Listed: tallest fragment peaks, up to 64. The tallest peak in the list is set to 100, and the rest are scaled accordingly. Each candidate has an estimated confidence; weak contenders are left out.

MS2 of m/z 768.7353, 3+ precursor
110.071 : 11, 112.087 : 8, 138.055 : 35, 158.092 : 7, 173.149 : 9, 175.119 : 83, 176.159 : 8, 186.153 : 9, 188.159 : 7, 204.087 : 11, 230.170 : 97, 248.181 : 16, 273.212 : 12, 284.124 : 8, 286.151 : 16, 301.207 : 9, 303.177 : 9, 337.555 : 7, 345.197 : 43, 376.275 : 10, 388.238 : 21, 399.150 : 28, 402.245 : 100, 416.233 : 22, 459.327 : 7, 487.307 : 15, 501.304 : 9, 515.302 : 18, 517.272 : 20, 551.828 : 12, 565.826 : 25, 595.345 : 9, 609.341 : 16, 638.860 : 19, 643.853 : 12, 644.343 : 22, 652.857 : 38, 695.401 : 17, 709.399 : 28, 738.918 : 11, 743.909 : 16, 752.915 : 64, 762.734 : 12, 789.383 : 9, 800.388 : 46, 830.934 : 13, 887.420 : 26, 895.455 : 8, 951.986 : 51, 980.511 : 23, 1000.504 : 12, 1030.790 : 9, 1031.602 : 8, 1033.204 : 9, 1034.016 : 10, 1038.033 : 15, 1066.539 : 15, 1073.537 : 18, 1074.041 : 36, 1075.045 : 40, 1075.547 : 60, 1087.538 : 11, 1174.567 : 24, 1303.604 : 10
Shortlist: unknown

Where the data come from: Taxon: Mus musculus. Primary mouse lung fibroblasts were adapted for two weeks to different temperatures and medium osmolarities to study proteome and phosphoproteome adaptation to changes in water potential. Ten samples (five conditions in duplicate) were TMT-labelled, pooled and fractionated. Conditions of this sample: material: primary lung fibroblasts; tmt channels: control, hypoosmotic, hyperosmotic, low temperature, high temperature (duplicates) mixed in one run. Proteolysis was carried out with trypsin. Fragment spectra were generated by HCD and measured on Q Exactive.